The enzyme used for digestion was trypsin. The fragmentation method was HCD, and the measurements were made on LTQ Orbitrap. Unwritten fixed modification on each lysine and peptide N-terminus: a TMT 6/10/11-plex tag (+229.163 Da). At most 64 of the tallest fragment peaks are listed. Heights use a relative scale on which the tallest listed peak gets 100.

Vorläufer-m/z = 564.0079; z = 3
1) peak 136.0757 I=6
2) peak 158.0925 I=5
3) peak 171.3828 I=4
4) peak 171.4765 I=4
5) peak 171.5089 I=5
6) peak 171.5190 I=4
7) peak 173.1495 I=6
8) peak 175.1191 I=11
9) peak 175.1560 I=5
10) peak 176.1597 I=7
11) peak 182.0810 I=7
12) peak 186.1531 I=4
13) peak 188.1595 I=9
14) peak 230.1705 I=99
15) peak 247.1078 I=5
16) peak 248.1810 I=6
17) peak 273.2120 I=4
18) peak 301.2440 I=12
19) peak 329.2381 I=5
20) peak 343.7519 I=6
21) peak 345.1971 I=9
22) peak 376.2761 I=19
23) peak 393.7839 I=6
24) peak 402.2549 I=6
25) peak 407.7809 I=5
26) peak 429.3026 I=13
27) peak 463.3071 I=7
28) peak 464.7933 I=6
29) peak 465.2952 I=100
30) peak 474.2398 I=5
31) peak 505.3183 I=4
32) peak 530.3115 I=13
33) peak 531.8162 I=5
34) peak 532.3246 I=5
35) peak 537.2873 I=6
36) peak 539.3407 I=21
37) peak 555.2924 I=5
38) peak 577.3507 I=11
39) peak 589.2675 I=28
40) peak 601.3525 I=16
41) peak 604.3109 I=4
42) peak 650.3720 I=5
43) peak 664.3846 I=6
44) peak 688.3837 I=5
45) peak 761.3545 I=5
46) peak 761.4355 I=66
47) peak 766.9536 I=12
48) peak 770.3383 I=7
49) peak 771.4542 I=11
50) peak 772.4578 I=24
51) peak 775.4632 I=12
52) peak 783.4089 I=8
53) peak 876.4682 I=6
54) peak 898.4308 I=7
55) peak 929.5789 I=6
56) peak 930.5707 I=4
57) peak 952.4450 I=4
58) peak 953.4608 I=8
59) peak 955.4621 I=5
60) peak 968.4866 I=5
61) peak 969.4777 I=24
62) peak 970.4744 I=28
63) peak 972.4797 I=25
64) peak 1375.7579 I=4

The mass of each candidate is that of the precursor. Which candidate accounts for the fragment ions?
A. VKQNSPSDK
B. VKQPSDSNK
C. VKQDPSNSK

Result: C, VKQDPSNSK. Count of matched b and y ions: 5 for A, 6 for B and 11 for C.

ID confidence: high, 99%
Explained peaks: 230.1705 is tag ion, 301.2440 is a1, 329.2381 is b1, 343.7519 is b2++, 376.2761 is y1, 407.7809 is b3++, 463.3071 is y2, 465.2952 is b4++, 577.3507 is y3, 601.3525 is int. KQD, 664.3846 is y4, 761.4355 is y5, 876.4682 is y6, 929.5789 is b4